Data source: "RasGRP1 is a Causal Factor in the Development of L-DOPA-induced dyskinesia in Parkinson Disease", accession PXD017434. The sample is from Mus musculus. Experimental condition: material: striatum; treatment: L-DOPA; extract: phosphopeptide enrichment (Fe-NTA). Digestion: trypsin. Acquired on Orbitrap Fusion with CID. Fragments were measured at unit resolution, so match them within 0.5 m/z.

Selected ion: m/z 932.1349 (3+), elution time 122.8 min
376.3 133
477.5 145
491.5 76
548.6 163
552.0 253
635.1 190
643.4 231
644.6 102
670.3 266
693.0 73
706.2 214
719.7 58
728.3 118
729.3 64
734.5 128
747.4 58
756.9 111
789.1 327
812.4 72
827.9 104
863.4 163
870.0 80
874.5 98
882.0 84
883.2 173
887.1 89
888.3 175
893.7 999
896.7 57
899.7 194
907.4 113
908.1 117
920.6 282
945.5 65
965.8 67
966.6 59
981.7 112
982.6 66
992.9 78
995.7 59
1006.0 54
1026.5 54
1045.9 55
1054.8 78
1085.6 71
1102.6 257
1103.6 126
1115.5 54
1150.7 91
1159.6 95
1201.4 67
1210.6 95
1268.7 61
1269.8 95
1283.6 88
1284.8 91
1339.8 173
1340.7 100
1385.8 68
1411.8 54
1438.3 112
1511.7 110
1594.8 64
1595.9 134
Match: (+229.16)-QADVPAAVTDAAATT(+79.97)PAAEDAATK(+229.16) (80%); alternatively (+229.16)-QADVPAAVTDAAAT(+79.97)TPAAEDAATK(+229.16) (20%)
These differ only in where the modification sits.
Protein's organism: Mus musculus
Peak identities under the best match:
376.3 133 y1+
477.5 145 y2+
491.5 76 ?
548.6 163 y3+
552.0 253 y9++
635.1 190 b11++
643.4 231 b4+
644.6 102 b4+ isotope
670.3 266 b12++
693.0 73 y11++
706.2 214 b13++
719.7 58 ?
728.3 118 y12++
729.3 64 ?
734.5 128 y5+
747.4 58 b14-H2O++
756.9 111 ?
789.1 327 ?
812.4 72 ?
827.9 104 ?
863.4 163 y6+
870.0 80 ?
874.5 98 ?
882.0 84 b17-H3PO4++
883.2 173 ?
887.1 89 ?
888.3 175 ?
893.7 999 ?
896.7 57 ?
899.7 194 precursor-H3PO4+++
907.4 113 y16++
908.1 117 ?
920.6 282 ?
945.5 65 ?
965.8 67 ?
966.6 59 ?
981.7 112 b8+
982.6 66 b8+ isotope
992.9 78 y18++
995.7 59 ?
1006.0 54 ?
1026.5 54 ?
1045.9 55 ?
1054.8 78 ?
1085.6 71 y9-NH3+
1102.6 257 y9+
1103.6 126 y9+ isotope
1115.5 54 ?
1150.7 91 b22-H2O++
1159.6 95 b22++
1201.4 67 ?
1210.6 95 ?
1268.7 61 b11+
1269.8 95 ?
1283.6 88 y10+
1284.8 91 ?
1339.8 173 b12+
1340.7 100 b12+ isotope
1385.8 68 ?
1411.8 54 ?
1438.3 112 ?
1511.7 110 b14+
1594.8 64 b15-H3PO4+
1595.9 134 ?